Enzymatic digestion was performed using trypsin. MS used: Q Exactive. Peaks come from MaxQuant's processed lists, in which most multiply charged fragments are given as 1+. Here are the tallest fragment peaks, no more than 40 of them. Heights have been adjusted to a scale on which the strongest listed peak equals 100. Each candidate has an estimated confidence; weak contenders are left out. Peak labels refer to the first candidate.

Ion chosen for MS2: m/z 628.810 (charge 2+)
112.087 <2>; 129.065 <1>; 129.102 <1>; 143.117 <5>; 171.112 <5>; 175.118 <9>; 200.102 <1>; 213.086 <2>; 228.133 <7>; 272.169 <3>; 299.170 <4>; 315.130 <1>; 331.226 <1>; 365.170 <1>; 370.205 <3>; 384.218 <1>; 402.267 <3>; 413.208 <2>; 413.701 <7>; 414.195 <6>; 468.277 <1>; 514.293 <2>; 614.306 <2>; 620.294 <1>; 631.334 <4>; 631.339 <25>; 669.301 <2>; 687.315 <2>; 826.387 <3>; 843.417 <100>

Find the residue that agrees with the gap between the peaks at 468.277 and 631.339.
The spacing of 163.062 matches tyrosine (Y), whose residue mass is 163.063.

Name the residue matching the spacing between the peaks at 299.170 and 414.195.
The spacing comes out at 115.025. That corresponds to aspartate (D), residue mass 115.027.

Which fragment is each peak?
y1 = 175.118 | y3 = 468.277 | y4 = 631.339 | y6 = 843.417 | b2 = 171.112 | b3 = 228.133 | b4 = 299.170 | b5 = 414.195 | y4-NH3 = 614.306 | y5-NH3++ = 365.170 | y6-NH3 = 826.387 | y6-H2O++ = 413.208 | y6-NH3++ = 413.701 | a2 = 143.117 | precursor-NH3++ = 620.294 | int. AG = 129.065 | int. AGA = 200.102 | int. DP = 213.086 | int. AGAD = 315.130 | imm(R-NH3) = 112.087

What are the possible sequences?
VAGADPDYHRR - 0.99

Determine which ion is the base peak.
The ion y6 gives the peak at m/z 843.417; it corresponds to the last 6 residues (PDYHRR), charge 1+.

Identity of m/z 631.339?
The peak at m/z 631.339 comes from y4, that is, the last 4 residues (YHRR), charge 1+.

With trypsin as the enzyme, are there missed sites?
Yes, 1; the enzyme did not cut after R10.